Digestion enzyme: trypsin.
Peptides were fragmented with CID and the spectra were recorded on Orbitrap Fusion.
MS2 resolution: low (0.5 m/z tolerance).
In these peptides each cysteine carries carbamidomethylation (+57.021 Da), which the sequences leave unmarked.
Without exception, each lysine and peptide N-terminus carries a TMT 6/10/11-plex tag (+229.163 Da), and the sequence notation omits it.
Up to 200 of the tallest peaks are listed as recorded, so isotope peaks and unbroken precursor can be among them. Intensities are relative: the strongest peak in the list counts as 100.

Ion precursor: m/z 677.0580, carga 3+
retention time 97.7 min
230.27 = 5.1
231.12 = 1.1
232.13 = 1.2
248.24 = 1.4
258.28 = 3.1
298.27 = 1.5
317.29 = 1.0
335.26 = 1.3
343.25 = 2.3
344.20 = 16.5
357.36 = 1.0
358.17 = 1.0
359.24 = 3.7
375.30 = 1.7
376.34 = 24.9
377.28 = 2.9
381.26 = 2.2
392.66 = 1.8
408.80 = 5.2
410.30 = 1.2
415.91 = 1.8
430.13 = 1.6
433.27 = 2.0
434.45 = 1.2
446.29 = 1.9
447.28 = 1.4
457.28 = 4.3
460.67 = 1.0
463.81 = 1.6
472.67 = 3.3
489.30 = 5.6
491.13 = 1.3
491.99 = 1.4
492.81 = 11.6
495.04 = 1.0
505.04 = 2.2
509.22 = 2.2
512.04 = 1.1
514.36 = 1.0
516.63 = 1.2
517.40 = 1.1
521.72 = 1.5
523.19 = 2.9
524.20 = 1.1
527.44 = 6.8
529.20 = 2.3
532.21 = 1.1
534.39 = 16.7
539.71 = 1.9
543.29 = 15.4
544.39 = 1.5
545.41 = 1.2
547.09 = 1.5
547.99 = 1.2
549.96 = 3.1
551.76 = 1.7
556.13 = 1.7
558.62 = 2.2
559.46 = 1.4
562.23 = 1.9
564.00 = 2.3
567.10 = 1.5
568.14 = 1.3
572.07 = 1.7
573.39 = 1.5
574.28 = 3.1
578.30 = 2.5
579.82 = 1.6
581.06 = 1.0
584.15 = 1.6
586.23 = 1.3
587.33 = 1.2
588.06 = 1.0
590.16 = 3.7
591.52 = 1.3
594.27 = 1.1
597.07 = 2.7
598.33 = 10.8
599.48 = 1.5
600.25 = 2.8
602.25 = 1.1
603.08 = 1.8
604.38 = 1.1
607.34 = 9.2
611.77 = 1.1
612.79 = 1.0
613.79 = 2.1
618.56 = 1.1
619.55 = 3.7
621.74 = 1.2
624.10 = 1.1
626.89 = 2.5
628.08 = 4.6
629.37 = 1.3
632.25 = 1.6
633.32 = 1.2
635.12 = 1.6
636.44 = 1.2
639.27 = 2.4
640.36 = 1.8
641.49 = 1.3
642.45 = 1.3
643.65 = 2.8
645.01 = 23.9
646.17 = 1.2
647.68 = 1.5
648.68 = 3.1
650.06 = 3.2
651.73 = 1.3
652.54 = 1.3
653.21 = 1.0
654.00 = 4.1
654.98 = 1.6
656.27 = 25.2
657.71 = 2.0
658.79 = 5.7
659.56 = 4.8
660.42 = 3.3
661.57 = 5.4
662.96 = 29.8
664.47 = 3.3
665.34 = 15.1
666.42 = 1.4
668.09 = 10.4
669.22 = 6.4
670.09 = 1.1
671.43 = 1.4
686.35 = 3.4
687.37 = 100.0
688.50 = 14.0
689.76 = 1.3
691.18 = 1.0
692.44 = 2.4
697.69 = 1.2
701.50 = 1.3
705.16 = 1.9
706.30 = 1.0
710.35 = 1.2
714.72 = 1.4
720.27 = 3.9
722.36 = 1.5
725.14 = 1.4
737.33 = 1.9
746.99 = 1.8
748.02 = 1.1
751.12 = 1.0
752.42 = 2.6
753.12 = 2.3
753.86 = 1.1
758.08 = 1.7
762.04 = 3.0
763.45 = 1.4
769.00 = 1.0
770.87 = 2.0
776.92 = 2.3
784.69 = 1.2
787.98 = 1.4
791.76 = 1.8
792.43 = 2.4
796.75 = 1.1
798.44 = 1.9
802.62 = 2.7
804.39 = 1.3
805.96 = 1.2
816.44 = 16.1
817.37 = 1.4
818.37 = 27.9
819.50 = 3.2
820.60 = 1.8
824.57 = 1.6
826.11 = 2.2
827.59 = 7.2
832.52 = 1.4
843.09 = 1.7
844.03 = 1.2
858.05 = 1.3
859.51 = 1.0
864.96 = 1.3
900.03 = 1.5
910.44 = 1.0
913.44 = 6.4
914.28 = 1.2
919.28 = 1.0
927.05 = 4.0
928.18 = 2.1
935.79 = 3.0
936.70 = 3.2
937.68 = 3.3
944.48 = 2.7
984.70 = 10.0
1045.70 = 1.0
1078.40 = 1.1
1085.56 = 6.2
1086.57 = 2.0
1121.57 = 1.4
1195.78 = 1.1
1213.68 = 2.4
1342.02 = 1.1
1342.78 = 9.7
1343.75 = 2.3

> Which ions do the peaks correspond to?
344.20 y4++ or b5++, 359.24 y1-NH3+, 376.34 y1+, 377.28 y1+ isotope, 457.28 b7++, 492.81 b8++, 534.39 b9-H2O++, 543.29 b9++, 574.28 b4+, 598.33 b10-H2O++, 607.34 b10++, 662.96 b11-H2O++ or y10-H2O++, 687.37 y4+ or b5+, 770.87 b13++, 816.44 y5+, 817.37 y5+ isotope, 818.37 b14-H2O++, 913.44 b7+, 914.28 b7+ isotope, 944.48 y6+, 984.70 b8+, 1085.56 b9+, 1086.57 b9+ isotope, 1213.68 b10+, 1342.78 y10+ or b11+

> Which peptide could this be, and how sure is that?
  SVTGLPEATQEPTLK (firm, 99%)

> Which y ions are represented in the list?
y1, y5 and y6.

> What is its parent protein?
Zymogen granule membrane glycoprotein (PAPYR_1452, A0ABQ8UT05), residues 845 to 859.

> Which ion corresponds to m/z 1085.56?
The annotation at m/z 1085.56 is b9+, which stands for the first 9 residues (SVTGLPEAT), charge 1+.